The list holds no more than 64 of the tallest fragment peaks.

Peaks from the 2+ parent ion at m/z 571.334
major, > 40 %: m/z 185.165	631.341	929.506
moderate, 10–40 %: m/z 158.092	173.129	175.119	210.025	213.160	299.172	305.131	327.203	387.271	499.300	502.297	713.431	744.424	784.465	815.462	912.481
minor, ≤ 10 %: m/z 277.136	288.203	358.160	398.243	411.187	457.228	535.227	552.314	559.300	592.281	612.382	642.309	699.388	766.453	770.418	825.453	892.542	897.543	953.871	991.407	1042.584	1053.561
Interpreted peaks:
y1: 175.119
y2: 288.203
y3: 387.271
y4: 502.297
y5: 631.341
y6: 744.424
y7: 815.462
y8: 929.506
y9: 1042.584
b2: 213.160
b3: 327.203
b4: 398.243
y1-NH3: 158.092
y8-NH3: 912.481
a2: 185.165
int INA: 299.172
int IED: 358.160
int IEDV: 457.228
Matches:
1. VINAIEDVIR - 99%
Calculated mass: 1140.6503 Da
Backbone bonds with an ion: 9 of 9
Protein match: Apolipoprotein B-100 (apoba, A0A1S3SQ44)

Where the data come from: Sample: Salmo salar. Experimental condition: material: blood plasma. Digest: trypsin. The instrument in this experiment was Q Exactive.